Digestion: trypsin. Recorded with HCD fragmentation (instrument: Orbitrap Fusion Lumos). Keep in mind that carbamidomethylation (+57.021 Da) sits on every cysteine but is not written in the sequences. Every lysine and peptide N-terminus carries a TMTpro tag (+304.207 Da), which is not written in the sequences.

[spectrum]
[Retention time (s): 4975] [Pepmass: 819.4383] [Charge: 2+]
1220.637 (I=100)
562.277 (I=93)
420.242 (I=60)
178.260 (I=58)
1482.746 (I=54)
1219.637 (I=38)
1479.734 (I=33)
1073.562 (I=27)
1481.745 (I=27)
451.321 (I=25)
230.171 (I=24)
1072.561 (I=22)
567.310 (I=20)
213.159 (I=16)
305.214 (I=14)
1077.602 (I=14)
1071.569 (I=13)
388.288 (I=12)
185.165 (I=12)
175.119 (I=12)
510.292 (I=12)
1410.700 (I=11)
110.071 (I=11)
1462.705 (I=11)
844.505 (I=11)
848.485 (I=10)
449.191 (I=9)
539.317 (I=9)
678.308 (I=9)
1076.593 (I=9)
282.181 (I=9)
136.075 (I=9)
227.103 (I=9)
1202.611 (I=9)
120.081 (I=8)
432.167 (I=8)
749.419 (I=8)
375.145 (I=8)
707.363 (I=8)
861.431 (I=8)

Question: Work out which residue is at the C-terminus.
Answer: Arginine, symbol R.

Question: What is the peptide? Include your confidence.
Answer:
1) DFPLALDIGCGR [99%]

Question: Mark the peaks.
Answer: 120.081 F immonium, 175.119 y1, 282.181 PLA internal, 305.214 cleaved tag, 375.145 y3-NH3, 420.242 b1, 432.167 y4-NH3, 449.191 y4, 510.292 PLALD internal, 539.317 a2, 562.277 y5, 567.310 b2, 848.485 b5, 861.431 y8, 1071.569 y10, 1076.593 b7